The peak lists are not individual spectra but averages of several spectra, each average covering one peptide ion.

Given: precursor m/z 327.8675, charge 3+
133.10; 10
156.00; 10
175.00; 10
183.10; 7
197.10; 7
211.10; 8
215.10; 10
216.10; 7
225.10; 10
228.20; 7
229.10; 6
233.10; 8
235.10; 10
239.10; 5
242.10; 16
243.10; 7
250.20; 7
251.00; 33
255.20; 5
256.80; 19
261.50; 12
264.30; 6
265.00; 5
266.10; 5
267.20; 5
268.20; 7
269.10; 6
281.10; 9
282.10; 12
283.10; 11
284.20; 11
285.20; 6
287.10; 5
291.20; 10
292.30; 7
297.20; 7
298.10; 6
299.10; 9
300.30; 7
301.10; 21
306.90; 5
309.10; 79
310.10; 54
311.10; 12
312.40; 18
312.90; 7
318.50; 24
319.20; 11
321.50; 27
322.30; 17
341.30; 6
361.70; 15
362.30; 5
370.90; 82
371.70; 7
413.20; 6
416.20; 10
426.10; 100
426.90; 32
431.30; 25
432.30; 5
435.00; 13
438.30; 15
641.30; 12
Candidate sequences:
1. IQVPLFHK - confident, 99%
Modifications: none
Bond coverage: 6 of 7
Protein match: Serine/threonine-protein phosphatase 2A 56 kDa regulatory subunit delta 1 isoform (par1, Q10428)
Species: Schizosaccharomyces pombe
Ions assigned: 225.10 b2-NH3, 242.10 b2, 284.20 y2, 321.50 y5++, 341.30 b3, 370.90 y6++, 431.30 y3, 432.30 y3 iso1, 435.00 y7++, 438.30 b4

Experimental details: The analysed material came from Schizosaccharomyces pombe. Fragmentation method: CID. Expect fragment mass errors of up to 0.5 m/z.